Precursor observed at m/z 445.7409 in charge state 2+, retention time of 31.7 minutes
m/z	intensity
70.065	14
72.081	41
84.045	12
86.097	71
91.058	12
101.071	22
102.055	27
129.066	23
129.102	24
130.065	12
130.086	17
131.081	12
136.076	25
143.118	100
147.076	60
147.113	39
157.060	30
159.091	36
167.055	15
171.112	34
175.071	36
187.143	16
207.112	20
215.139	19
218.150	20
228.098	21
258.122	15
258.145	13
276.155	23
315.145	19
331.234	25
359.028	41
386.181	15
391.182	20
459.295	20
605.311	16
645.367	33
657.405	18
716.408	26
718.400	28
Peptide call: SSAWQLAK
ID confidence: firm
Could also be: none
Modifications: none | Elemental formula: C40H63N11O12 | Calculated monoisotopic mass: 889.4658 Da | Intensity explained: 50% | Bonds covered: 6 of 7 | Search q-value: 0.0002 | Organism: Homo sapiens
Peaks accounted for:
- imm Q-NH3, 84.045
- imm L/I, 86.097
- imm Q, 101.071
- y1-H2O, 129.102
- y1-NH3, 130.086
- a2, 147.076
- y1, 147.113
- b2-H2O, 157.060
- imm W, 159.091
- b2, 175.071
- y2, 218.150
- b3-H2O, 228.098
- AW internal, 258.122
- WQ internal, 315.145
- y3, 331.234
- AWQ internal, 386.181
- y4, 459.295
- y5, 645.367
- y6, 716.408

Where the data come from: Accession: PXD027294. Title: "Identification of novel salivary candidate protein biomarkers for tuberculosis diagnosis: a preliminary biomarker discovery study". Organism(s): Homo sapiens. Salivary proteins methanol/chloroform precipitated, FASP trypsin digestion, C18 desalting; nanoLC C18 (60 min 6-40% acetonitrile gradient) on Q Exactive Orbitrap, top-10 data-dependent acquisition, positive mode. The sample: material: saliva. Digested with trypsin. The instrument in this experiment was Q Exactive; ions were fragmented by HCD.